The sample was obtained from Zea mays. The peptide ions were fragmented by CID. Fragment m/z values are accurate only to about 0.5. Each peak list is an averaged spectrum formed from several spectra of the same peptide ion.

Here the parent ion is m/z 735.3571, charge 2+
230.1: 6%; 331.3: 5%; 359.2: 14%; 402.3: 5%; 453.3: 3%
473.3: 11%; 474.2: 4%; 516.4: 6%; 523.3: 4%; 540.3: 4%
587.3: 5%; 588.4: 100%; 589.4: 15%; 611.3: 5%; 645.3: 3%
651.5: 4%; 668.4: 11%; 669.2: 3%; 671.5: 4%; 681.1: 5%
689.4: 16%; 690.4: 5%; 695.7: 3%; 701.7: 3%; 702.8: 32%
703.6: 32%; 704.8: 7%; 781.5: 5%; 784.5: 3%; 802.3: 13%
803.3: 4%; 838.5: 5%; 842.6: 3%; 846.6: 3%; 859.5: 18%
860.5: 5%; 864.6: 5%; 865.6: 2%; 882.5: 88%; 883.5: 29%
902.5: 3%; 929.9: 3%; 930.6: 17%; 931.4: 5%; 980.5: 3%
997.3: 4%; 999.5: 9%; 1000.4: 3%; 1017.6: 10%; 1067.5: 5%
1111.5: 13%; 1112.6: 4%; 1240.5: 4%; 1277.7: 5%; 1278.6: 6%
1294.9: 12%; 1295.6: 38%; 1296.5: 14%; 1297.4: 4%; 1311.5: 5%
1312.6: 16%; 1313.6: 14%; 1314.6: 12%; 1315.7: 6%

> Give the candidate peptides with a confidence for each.
(+229.16)-ENDTLGASYDR 0.99

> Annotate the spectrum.
453.3,y3
540.3,y4
611.3,y5
668.4,y6
781.5,y7
882.5,y8
1111.5,y10
359.2,b1
473.3,b2
588.4,b3
689.4,b4
859.5,b6
930.6,b7
1017.6,b8
1295.6,b10
523.3,y4-NH3
864.6,y8-H2O
980.5,y9-NH3
671.5,b4-H2O
784.5,b5-H2O
999.5,b8-H2O
1277.7,b10-H2O
1278.6,b10-NH3
331.3,a1
902.5,a7
474.2,b2 iso1
589.4,b3 iso1
669.2,y6 iso1
690.4,b4 iso1
860.5,b6 iso1
865.6,y8-H2O iso1
883.5,y8 iso1
931.4,b7 iso1
1000.4,b8-H2O iso1
1112.6,y10 iso1
1296.5,b10 iso1

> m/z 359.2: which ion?
The annotation at m/z 359.2 is b1, which stands for the first residue (E), charge 1+.

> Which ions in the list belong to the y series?
y3, y4, y5, y6, y7, y8 and y10.

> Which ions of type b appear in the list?
b1, b2, b3, b4, b6, b7, b8 and b10.